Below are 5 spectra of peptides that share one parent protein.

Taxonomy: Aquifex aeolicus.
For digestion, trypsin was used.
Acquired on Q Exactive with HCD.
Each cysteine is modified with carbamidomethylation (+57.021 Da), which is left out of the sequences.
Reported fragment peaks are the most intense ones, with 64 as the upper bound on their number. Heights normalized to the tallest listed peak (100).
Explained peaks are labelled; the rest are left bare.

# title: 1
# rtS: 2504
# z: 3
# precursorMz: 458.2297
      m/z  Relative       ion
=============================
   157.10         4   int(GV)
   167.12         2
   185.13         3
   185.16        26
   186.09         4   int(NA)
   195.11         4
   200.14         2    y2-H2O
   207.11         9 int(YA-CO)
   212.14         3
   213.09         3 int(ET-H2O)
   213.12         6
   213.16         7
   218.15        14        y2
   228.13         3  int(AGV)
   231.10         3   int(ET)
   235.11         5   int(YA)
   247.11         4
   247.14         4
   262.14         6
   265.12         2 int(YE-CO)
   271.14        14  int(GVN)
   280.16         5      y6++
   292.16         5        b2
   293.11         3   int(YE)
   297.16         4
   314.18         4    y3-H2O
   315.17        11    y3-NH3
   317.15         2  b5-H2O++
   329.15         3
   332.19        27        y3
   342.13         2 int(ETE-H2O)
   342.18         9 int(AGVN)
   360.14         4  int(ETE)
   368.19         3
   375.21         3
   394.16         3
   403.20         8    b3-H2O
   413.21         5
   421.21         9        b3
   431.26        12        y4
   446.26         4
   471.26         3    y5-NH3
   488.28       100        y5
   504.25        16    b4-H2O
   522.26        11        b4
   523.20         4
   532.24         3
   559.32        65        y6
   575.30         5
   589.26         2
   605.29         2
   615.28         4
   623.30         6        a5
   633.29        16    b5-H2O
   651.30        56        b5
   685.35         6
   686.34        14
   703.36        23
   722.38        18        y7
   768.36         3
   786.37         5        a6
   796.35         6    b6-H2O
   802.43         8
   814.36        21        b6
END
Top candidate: KYETEYAGVNAK, 99%

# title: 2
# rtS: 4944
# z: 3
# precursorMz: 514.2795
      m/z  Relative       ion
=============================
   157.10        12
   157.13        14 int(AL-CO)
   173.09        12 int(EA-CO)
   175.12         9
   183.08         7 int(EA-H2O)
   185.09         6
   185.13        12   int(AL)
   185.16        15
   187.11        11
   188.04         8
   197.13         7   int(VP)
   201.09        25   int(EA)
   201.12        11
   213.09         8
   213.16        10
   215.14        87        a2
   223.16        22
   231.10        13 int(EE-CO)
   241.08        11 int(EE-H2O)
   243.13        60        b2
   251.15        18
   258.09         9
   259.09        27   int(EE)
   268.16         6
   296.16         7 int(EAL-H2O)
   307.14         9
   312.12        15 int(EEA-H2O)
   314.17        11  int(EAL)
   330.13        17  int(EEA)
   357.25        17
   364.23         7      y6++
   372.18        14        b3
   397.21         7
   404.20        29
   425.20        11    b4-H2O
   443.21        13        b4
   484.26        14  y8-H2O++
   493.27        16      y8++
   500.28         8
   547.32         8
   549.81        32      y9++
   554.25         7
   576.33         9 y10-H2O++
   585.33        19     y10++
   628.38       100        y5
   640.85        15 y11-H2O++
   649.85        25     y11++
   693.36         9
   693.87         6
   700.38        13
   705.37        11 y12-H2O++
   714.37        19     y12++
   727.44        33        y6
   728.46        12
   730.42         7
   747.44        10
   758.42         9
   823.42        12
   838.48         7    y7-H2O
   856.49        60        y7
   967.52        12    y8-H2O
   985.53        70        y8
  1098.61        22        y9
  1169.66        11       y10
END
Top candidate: IEEALEEVPRVEK, 99%

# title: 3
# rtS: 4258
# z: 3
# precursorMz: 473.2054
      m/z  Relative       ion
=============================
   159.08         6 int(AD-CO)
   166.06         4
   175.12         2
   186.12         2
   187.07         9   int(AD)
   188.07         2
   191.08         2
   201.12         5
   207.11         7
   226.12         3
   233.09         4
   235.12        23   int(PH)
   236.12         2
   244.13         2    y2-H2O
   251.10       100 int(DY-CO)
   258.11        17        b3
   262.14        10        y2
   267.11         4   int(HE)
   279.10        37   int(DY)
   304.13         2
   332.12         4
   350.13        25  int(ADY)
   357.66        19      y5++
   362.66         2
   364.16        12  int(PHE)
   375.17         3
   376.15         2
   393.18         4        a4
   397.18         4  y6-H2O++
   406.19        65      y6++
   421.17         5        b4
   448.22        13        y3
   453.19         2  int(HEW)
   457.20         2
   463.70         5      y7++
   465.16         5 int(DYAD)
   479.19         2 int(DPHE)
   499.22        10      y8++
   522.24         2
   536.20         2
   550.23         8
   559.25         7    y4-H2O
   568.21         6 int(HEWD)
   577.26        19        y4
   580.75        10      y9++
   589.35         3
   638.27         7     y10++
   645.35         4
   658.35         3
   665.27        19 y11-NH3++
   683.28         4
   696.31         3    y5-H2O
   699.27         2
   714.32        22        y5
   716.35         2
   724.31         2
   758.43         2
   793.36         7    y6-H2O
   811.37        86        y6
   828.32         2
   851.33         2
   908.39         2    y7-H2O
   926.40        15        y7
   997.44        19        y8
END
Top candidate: AADYADPHEWDK, 99%

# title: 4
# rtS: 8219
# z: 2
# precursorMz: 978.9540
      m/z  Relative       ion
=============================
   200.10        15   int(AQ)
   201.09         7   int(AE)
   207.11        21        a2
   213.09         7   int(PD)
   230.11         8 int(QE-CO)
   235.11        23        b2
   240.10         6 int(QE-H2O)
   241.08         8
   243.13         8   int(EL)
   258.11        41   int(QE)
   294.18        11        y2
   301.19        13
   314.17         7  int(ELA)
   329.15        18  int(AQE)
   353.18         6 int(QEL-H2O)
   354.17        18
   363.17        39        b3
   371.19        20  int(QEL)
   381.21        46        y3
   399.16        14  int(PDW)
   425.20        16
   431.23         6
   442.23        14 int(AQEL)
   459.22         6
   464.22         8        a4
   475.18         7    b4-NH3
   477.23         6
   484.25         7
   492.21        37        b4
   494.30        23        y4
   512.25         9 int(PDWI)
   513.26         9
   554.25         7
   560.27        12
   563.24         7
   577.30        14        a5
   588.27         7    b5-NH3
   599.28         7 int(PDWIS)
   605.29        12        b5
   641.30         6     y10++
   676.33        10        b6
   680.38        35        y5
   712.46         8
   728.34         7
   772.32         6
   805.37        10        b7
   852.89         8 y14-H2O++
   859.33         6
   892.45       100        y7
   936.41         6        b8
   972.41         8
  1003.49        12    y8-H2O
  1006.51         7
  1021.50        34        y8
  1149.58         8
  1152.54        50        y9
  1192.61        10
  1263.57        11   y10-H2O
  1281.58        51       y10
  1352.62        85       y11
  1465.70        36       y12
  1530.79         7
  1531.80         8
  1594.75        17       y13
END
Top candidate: YAQELAEMEPDWISFK, 99%

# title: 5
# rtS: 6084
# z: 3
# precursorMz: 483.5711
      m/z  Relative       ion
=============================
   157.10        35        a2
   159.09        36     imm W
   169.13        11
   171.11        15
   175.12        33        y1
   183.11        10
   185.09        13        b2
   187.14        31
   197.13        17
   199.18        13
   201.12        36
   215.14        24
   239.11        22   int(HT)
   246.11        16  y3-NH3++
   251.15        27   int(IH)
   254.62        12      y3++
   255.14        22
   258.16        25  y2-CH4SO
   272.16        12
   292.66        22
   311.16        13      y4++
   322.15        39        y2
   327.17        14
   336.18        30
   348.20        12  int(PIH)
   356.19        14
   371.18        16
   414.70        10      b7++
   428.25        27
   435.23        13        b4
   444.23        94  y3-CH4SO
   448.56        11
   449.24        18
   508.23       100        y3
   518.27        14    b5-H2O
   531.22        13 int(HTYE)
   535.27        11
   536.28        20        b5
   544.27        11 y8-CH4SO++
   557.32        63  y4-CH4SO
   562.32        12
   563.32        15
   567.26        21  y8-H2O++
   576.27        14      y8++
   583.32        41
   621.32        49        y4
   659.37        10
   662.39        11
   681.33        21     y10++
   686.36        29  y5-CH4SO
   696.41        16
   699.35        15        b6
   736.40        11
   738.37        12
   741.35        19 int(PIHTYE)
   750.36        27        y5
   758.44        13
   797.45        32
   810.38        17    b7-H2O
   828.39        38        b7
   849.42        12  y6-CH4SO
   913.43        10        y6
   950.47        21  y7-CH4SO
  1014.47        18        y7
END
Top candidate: SPIHTYELWM(+15.99)R, 99%

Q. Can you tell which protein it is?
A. Pyruvate carboxylase c-terminal domain (pycA, O67484).

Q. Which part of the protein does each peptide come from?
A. SPIHTYELWMR (171-181), YAQELAEMEPDWISFK (182-197), KYETEYAGVNAK (304-315), IEEALEEVPRVEK (342-354), AADYADPHEWDK (426-437).

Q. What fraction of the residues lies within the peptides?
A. Covered residues: 64/655 (10%).